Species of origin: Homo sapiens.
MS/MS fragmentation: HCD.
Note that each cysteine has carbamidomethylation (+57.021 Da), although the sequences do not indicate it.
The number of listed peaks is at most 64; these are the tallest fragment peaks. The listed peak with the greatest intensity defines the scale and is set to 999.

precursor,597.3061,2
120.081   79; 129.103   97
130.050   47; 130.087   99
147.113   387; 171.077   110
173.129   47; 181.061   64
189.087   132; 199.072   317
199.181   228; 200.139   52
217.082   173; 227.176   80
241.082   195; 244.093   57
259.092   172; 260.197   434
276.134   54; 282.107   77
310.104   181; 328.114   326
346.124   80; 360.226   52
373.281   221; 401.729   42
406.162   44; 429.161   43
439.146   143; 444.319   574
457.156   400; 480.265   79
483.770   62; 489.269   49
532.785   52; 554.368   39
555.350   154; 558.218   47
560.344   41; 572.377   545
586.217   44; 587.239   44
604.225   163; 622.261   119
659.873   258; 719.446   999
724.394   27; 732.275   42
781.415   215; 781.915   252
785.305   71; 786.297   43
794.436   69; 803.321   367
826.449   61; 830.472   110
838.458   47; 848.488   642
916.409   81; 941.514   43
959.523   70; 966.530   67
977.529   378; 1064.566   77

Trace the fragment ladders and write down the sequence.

Given a precursor m/z of 597.3061 and a charge of 2+, the neutral mass equals 1192.598 Da.

y ions, from the C-terminus, starting at water plus a proton (19.018):
y1 147.113: +128.095 = K
y2 260.197: +113.084 = L/I
y3 373.281: +113.084 = L/I
y4 444.319: +71.038 = A
y5 572.377: +128.058 = Q
y6 719.446: +147.069 = F
y7 848.488: +129.042 = E
y8 977.529: +129.041 = E
y9 1064.566: +87.037 = S
From the last y ion to the whole peptide (MH+): 129.04 = E

b fragments, read from the N-terminus, starting with one proton (1.007):
b2 217.082: +216.075 = perhaps D + T, or E + S (order unknown)
b3 346.124: +129.042 = E

The peptide assignment is ESEEFQALLK, for which the calculated mass is 1192.598 Da. Caveat: nothing in these steps tells L from I.

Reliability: confident, 99%
Assigned peaks: 719.446 -> y6, 848.488 -> y7, 444.319 -> y4, 572.377 -> y5, 260.197 -> y2, 457.156 -> b4-H2O, 147.113 -> y1, 977.529 -> y8, 803.321 -> b7-H2O, 328.114 -> b3-H2O, 199.072 -> b2-H2O, 199.181 -> LL-CO internal, 373.281 -> y3, 241.082 -> EE-H2O internal, 217.082 -> b2, 259.092 -> EE internal, 604.225 -> b5-H2O, 555.350 -> y5-NH3, 189.087 -> a2, 830.472 -> y7-H2O, 130.087 -> y1-NH3, 129.103 -> y1-H2O, 916.409 -> b8-H2O, 346.124 -> b3, 227.176 -> LL internal, 480.265 -> y8-H2O++, 120.081 -> Imm-F, 1064.566 -> y9, 959.523 -> y8-H2O, 276.134 -> FQ internal, 532.785 -> y9++, 360.226 -> y6++, 489.269 -> y8++, 406.162 -> EEF internal